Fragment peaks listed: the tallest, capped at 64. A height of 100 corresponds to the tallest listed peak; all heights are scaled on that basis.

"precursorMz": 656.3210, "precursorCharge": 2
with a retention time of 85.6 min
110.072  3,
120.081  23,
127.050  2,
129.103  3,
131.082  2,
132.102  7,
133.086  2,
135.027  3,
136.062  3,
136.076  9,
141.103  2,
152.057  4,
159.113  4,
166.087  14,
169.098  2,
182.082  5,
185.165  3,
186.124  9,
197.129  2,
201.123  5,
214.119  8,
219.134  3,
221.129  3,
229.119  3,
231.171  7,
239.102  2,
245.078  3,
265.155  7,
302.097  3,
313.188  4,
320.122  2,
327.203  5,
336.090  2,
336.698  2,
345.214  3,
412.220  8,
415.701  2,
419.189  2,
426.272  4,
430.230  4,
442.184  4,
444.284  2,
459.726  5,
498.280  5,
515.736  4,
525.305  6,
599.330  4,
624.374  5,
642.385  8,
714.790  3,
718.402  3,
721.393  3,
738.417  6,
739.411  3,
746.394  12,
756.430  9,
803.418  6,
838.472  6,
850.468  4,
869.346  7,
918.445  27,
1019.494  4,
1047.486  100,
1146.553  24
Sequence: NRLNTFGDEVF
Estimated probability: 0.99
PTMs: none
Formula: C58H86N16O19
Theoretical neutral mass: 1310.6255 Da
Explained intensity: 56%
Cleavages seen: 7 of 10
Organism: Homo sapiens
Annotation: {"120.081": "immonium F", "166.087": "y1", "201.123": "int EV-CO", "229.119": "int EV", "245.078": "int DE", "265.155": "y2", "302.097": "int GDE", "320.122": "int FGD", "459.726": "b8++", "498.280": "b4", "515.736": "b9-NH3++", "599.330": "b5", "718.402": "a6", "746.394": "b6", "803.418": "b7", "918.445": "b8", "1019.494": "a9", "1047.486": "b9", "1146.553": "b10"}

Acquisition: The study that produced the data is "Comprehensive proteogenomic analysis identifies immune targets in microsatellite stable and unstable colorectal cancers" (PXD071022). Sample source (organism): Homo sapiens. No digest: the peptides were measured without adding a protease. Mass spectrometer used: Orbitrap Ascend.